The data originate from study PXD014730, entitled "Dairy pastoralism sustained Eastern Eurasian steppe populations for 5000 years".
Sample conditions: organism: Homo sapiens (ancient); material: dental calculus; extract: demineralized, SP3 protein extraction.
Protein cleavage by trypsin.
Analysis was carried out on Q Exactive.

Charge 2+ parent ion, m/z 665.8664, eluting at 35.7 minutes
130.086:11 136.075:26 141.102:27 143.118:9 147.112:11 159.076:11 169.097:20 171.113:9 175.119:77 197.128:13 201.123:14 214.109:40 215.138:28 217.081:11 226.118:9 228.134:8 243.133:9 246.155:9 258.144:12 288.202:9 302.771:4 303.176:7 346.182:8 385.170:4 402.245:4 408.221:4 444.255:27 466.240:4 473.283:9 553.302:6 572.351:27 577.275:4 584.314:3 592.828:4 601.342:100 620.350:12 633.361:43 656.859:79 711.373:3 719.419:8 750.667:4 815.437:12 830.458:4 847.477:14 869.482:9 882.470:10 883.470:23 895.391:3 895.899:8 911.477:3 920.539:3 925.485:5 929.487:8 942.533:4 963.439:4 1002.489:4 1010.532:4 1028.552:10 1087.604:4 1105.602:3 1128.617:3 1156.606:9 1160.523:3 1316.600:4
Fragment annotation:
175.119,y1
303.176,y2
402.245,y3
473.283,y4
620.350,y5
719.419,y6
847.477,y7
601.342,y10++
711.373,b6
929.487,b8
1028.552,b9
1156.606,b10
830.458,y7-NH3
1087.604,y9-NH3
592.828,y10-NH3++
466.240,b4-H2O
911.477,b8-H2O
1010.532,b9-H2O
1128.617,a10
656.859,p-H2O++
143.118,internal AV-CO
171.113,internal AV
228.134,internal QV
Peptide: EPTRQVFAVQR
Conf.: 99%
Lower-ranked matches: -
Modified residues: none; Share of listed intensity explained: 45%; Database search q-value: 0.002; Neutral mass: 1329.718 Da